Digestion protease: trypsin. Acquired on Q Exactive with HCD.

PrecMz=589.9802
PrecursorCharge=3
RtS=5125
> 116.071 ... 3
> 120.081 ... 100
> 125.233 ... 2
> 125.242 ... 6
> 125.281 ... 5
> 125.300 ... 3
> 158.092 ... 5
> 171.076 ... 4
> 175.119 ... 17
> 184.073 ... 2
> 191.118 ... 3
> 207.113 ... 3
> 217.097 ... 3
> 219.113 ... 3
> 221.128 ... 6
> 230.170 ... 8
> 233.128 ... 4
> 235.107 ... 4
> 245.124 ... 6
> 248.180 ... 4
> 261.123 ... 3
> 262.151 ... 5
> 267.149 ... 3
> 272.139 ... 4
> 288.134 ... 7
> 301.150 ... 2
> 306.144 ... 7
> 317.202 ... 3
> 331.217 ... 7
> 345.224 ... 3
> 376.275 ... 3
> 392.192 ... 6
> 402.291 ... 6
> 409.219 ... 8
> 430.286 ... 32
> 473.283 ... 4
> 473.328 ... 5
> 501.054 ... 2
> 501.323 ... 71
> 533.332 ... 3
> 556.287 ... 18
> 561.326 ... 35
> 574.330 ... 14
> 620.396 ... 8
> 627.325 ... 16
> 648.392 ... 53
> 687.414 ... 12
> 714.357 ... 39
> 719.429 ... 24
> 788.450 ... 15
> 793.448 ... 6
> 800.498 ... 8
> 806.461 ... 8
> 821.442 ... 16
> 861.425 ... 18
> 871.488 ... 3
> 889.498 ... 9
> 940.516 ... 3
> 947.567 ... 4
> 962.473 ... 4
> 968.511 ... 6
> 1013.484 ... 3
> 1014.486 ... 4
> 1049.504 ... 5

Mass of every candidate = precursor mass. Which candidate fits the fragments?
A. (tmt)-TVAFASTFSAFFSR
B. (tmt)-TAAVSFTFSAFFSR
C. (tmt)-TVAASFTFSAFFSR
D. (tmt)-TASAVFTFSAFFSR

It's A: (tmt)-TVAFASTFSAFFSR. b and y ions with a match: 15 for A, 11 for B, 12 for C and 10 for D.

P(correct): 0.99
Identified fragments: 120.081 imm. F, 158.092 y1-NH3, 175.119 y1, 191.118 internal AF-CO, 207.113 internal FS-CO, 217.097 internal FS-H2O, 219.113 internal AF, 230.170 intact tag, 235.107 internal FS, 245.124 y2-NH3, 262.151 y2, 288.134 internal FAS-H2O, 306.144 internal FAS, 331.217 b1, 392.192 y3-NH3, 402.291 a2, 409.219 y3, 430.286 b2, 473.328 a3, 501.323 b3, 556.287 y4, 620.396 a4, 627.325 y5, 648.392 b4, 714.357 y6, 719.429 b5, 788.450 b6-H2O, 806.461 b6, 861.425 y7, 889.498 b7-H2O, 962.473 y8, 1049.504 y9